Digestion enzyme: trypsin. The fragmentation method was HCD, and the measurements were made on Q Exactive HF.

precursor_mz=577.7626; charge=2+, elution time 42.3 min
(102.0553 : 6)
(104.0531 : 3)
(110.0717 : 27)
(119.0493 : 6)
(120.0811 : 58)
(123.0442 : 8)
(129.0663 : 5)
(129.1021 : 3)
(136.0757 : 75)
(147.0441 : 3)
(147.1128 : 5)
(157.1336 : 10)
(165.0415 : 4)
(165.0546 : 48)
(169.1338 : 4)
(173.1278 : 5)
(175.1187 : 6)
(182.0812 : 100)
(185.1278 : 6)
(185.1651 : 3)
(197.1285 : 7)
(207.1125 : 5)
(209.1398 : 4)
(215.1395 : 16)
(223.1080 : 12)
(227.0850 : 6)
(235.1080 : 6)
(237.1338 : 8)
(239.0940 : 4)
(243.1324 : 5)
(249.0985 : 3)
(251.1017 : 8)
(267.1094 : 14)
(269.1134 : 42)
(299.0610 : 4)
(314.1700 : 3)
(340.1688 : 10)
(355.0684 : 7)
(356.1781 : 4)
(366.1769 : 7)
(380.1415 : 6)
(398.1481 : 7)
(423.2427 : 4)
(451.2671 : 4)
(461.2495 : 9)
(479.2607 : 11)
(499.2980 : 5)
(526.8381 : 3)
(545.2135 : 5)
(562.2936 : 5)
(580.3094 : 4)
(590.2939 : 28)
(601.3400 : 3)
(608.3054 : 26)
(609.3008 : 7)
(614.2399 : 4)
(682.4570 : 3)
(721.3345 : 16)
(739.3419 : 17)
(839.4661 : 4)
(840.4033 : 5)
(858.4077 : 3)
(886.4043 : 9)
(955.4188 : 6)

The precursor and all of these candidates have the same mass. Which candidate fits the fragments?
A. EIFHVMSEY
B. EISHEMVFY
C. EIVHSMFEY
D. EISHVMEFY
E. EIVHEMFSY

E fits best. Matched b and y ions per candidate: 3 for A, 2 for B, 3 for C, 2 for D and 7 for E.

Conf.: secure
Fragment assignments: {"182.0812": "y1", "269.1134": "y2", "243.1324": "b2", "479.2607": "b4", "608.3054": "b5", "739.3419": "b6", "886.4043": "b7", "251.1017": "y2-H2O", "461.2495": "b4-H2O", "590.2939": "b5-H2O", "721.3345": "b6-H2O", "102.0553": "a1", "215.1395": "a2", "451.2671": "a4", "580.3094": "a5", "207.1125": "FS-CO internal", "209.1398": "VH-CO internal", "235.1080": "FS internal", "237.1338": "VH internal", "249.0985": "HE-H2O internal", "267.1094": "HE internal", "366.1769": "VHE internal", "398.1481": "HEM internal", "545.2135": "HEMF internal", "104.0531": "Imm-M", "110.0717": "Imm-H", "120.0811": "Imm-F", "136.0757": "Imm-Y"}